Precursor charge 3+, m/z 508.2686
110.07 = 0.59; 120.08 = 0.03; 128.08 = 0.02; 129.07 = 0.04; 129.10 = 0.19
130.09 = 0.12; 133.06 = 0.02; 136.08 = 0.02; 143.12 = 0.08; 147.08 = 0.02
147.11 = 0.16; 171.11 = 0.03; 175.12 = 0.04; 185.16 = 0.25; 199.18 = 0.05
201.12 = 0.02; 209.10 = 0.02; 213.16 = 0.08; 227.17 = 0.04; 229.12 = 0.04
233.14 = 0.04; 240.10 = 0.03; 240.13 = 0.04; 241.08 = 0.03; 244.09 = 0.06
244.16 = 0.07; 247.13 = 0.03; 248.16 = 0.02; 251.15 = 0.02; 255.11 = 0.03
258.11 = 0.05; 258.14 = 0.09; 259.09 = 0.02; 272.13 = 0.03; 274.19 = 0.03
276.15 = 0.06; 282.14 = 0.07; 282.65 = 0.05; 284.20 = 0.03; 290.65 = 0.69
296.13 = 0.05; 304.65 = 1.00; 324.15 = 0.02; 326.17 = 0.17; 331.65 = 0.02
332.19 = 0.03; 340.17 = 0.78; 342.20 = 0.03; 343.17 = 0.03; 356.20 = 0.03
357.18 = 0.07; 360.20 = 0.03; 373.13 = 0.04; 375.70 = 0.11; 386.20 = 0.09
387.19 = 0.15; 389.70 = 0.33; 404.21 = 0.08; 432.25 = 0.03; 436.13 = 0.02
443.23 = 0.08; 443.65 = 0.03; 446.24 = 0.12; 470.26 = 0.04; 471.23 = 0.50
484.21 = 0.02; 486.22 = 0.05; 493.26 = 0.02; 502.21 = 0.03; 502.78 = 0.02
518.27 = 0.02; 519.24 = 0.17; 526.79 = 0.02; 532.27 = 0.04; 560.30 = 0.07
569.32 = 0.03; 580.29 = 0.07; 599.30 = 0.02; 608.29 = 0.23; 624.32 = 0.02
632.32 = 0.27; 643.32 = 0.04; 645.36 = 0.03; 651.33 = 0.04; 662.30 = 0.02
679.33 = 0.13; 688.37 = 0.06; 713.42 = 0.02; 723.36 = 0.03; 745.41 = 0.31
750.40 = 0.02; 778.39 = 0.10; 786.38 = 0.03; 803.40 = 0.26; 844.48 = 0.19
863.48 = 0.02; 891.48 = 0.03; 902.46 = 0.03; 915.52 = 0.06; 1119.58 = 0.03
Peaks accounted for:
- 110.07: immonium H
- 129.10: y1-18
- 130.09: y1-17
- 143.12: internal AV-28
- 147.11: y1
- 171.11: internal AV
- 185.16: internal VI-28
- 199.18: internal IL-28
- 201.12: internal LD-28
- 209.10: internal HA
- 213.16: internal VI
- 227.17: internal IL
- 229.12: internal LD
- 240.10: internal QE-18
- 244.09: internal DQ
- 255.11: b2-17
- 258.11: internal QE
- 258.14: y2-18
- 272.13: b2
- 276.15: y2
- 284.20: internal AVI
- 296.13: b5-17^2
- 304.65: b5^2
- 331.65: b6-17^2
- 340.17: b6^2
- 342.20: internal ILD
- 343.17: b3
- 356.20: internal RAQ
- 357.18: internal LDQ
- 373.13: internal DQE
- 386.20: y3-18
- 387.19: y3-17
- 389.70: b7^2
- 404.21: y3
- 443.23: a4
- 446.24: b8^2
- 470.26: internal ILDQ
- 471.23: b4
- 486.22: internal LDQE
- 493.26: internal RAQH
- 502.21: y4-17
- 502.78: b9^2
- 519.24: y4
- 526.79: y9^2
- 560.30: b10^2
- 580.29: a5
- 608.29: b5
- 632.32: y5
- 651.33: a6
- 662.30: b6-17
- 679.33: b6
- 745.41: y6
- 750.40: a7
- 778.39: b7
- 844.48: y7
- 863.48: a8
- 891.48: b8
- 915.52: y8
- 1119.58: b10
Leading candidate: DRAQHAVILDQEK
Confidence in the match: 0.99
Alternative assignments: n/a
Mods: none
Formula: C64H107N21O22
Theoretical neutral mass: 1521.7900 Da
Precursor error: -3.9 ppm
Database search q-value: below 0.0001
Neutral mass: 1521.784 Da

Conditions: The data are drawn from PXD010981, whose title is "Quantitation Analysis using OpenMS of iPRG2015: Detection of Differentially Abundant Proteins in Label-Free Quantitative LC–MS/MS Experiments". The sample was prepared from Saccharomyces cerevisiae. Conditions of this sample: strain: S288c (ATCC 204508); material: tryptic digest of whole cells with spiked-in protein digests; spike-in mixture: sample 1. Proteolysis: trypsin. Tandem mass spectra were obtained on Q Exactive by means of HCD fragmentation.